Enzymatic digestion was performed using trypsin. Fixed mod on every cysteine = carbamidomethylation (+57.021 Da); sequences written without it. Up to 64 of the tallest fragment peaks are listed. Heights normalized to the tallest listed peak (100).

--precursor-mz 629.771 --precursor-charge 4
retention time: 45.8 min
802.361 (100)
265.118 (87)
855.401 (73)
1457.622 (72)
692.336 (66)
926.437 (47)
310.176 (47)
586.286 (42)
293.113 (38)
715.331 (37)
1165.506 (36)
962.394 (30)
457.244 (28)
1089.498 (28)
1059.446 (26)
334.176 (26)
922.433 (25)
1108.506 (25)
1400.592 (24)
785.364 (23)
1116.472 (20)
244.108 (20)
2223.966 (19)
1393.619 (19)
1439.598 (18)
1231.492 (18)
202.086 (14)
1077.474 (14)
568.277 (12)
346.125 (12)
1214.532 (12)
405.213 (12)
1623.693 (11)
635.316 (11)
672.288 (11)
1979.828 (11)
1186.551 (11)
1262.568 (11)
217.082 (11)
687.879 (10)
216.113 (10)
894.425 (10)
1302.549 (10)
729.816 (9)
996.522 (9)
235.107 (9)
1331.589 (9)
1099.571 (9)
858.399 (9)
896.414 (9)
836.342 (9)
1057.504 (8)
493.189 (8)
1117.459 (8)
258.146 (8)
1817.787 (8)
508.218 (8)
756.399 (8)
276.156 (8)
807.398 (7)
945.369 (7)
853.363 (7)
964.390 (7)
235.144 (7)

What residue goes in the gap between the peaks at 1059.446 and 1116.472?
The match is glycine (G): gap 57.026, residue mass 57.021.

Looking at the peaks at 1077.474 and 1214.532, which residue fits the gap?
Peak-to-peak difference 137.058; matches histidine (H), residue mass 137.059.

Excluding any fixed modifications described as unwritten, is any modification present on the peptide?
Modifications to report: none.

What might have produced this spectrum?
YEGWYHQLHADGPCSEEFYK
P(correct): 0.99

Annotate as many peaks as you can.
internal GW-CO at 216.113; internal SE at 217.082; internal GW at 244.108; a(2) at 265.118; b(2) at 293.113; y(2) at 310.176; internal SEE at 346.125; y(3) at 457.244; internal SEEF at 493.189; y(4)-H2O at 568.277; y(4) at 586.286; y(5) at 715.331; y(6) at 802.361; b(6) at 836.342; y(7)-NH3 at 945.369; y(7) at 962.394; b(7) at 964.390; y(8) at 1059.446; b(8) at 1077.474; y(9) at 1116.472; b(9) at 1214.532; y(10) at 1231.492; y(11) at 1302.549; b(11) at 1400.592; y(12) at 1439.598; b(12) at 1457.622; y(15) at 1817.787; y(18) at 2223.966

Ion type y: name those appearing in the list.
y2, y3, y4, y5, y6, y7, y8, y9, y10, y11, y12, y15 and y18.

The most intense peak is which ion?
It is y(6) at m/z 802.361: the last 6 residues (SEEFYK), charge 1+.

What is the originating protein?
Serine aminopeptidase S33 domain-containing protein (SMACR_06635, A0A8S8ZP31), residues 272 to 291.